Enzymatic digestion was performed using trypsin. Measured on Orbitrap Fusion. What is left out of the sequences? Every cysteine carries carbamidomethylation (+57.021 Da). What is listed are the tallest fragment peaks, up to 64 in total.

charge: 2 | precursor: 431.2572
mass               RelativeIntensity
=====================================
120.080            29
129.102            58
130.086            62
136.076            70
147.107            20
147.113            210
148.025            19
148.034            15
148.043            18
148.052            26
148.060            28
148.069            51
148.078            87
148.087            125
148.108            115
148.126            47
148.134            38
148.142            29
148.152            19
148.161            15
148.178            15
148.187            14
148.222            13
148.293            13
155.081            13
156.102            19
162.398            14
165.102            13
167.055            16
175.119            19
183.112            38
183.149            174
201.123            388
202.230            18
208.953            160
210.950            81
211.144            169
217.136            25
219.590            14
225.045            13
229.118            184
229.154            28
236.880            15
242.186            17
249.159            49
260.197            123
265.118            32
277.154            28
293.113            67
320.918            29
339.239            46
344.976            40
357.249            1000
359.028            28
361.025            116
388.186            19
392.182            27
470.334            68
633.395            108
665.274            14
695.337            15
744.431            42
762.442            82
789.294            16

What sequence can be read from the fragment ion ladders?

The precursor, m/z 431.2572 with charge state 2+, has neutral mass 860.500 Da.

Series: y; read from: C-terminus; start: water plus a proton (19.018):
y1 147.113: +128.095 = K
y2 260.197: +113.084 = L/I
y3 357.249: +97.052 = P
y4 470.334: +113.085 = L/I
y5 633.395: +163.061 = Y
y6 762.442: +129.047 = E
MH+ exceeds the last y ion by 99.07, corresponding to V

b fragments, read from the N-terminus, starting with one proton (1.007):
b2 229.118: +228.111 = a gap that could be D + L/I, or E + V, or M + P
b3 392.182: +163.064 = Y

The match is VEYIPLK (calculated mass 860.501 Da). Caveat: nothing in these steps tells L from I.

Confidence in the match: 99%
Interpreted peaks:
- 129.102: y1-H2O
- 130.086: y1-NH3
- 136.076: immonium Y
- 147.113: y1
- 183.149: int IP-CO
- 201.123: a2
- 211.144: int IP
- 229.118: b2
- 242.186: y2-H2O
- 249.159: int YI-CO
- 260.197: y2
- 265.118: int EY-CO
- 277.154: int YI
- 293.113: int EY
- 339.239: y3-H2O
- 357.249: y3
- 392.182: b3
- 470.334: y4
- 633.395: y5
- 744.431: y6-H2O
- 762.442: y6